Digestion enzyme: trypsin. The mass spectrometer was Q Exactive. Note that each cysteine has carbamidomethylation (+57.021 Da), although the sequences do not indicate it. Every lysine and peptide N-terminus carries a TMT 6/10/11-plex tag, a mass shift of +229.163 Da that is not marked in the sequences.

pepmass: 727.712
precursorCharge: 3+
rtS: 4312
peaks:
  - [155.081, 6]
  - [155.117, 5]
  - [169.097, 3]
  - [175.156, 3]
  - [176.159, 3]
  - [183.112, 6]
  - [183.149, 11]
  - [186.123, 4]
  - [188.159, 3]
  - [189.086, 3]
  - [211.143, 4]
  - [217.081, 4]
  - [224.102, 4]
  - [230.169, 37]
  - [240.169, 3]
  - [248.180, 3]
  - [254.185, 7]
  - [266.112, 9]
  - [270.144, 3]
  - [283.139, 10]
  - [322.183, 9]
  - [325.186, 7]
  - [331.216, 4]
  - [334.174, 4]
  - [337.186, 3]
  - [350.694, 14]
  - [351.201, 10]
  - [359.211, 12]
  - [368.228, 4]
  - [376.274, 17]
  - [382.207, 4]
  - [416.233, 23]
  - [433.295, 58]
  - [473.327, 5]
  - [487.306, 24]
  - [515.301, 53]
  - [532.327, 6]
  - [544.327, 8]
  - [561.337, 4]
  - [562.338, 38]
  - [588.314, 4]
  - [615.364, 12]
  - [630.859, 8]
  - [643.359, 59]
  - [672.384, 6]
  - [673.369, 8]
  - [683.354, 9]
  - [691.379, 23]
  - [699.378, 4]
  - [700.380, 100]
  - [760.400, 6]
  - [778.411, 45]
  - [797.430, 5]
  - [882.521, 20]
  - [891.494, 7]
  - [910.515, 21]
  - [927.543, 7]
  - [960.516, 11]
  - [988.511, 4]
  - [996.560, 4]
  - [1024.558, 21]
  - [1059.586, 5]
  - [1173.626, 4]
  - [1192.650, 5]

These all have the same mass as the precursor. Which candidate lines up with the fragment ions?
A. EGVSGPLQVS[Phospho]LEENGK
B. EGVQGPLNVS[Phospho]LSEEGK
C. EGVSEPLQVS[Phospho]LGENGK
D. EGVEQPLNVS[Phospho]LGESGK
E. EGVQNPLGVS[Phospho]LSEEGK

(B)

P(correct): 99%
Peak identities:
int GP	155.081
int PL-CO	183.149
int SE-CO	189.086
int PL	211.143
int SE	217.081
whole tag	230.169
int QGP	283.139
int PLN	325.186
a1	331.216
y4-H2O++	337.186
b1	359.211
y1	376.274
int VQGP	382.207
b2	416.233
y2	433.295
a3	487.306
b3	515.301
y3-H2O	544.327
y3	562.338
a4	615.364
b4	643.359
a5	672.384
y4-H2O	673.369
b5-NH3	683.354
y4	691.379
b5	700.380
y5-H2O	760.400
y5	778.411
b6	797.430
a7	882.521
y6	891.494
b7	910.515
y7-H3PO4	960.516
a8	996.560
b8	1024.558
y8-H3PO4	1059.586
y9-H3PO4	1173.626
b10-H3PO4	1192.650